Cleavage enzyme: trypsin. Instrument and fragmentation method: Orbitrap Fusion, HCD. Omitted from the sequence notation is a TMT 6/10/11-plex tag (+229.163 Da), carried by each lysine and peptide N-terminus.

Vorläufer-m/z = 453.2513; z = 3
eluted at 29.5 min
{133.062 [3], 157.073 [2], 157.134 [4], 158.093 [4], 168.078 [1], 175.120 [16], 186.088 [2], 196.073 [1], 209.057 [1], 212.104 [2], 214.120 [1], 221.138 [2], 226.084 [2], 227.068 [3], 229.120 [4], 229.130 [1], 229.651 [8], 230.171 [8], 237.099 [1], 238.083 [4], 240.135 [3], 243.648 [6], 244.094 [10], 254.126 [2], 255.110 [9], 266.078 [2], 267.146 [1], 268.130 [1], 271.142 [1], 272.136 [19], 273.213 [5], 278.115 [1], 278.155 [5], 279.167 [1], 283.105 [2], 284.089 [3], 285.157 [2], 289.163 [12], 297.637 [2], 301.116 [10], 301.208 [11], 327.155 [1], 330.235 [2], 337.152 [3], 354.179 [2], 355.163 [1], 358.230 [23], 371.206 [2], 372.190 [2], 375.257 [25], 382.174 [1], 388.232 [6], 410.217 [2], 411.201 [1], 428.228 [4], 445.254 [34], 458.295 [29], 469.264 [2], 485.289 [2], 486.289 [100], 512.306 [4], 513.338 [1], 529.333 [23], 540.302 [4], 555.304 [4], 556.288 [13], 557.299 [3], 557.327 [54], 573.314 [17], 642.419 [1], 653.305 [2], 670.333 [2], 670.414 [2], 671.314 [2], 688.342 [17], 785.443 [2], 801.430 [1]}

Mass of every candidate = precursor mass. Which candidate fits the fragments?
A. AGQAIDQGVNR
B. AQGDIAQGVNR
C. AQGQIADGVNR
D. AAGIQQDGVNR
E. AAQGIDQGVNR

A, namely AGQAIDQGVNR.

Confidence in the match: 99%
Fragment ions:
486.29  b3
557.33  b4
445.25  y4
458.30  a3
529.33  a4
358.23  b2
272.14  y2-NH3
688.34  y6
573.31  y5
175.12  y1
556.29  y5-NH3
289.16  y2
301.21  b1
301.12  int(DQG)
244.09  int(DQ)
230.17  tag ion
388.23  y3
273.21  a1
540.30  b4-NH3
428.23  y4-NH3
158.09  y1-NH3
229.12  int(ID)
186.09  int(GQ)
785.44  b6
670.41  b5
285.16  int(QGV)
469.26  b3-NH3
671.31  y6-NH3
670.33  y6-H2O
330.24  a2
371.21  y3-NH3
642.42  a5
214.12  int(VN)
801.43  y7
271.14  int(GVN)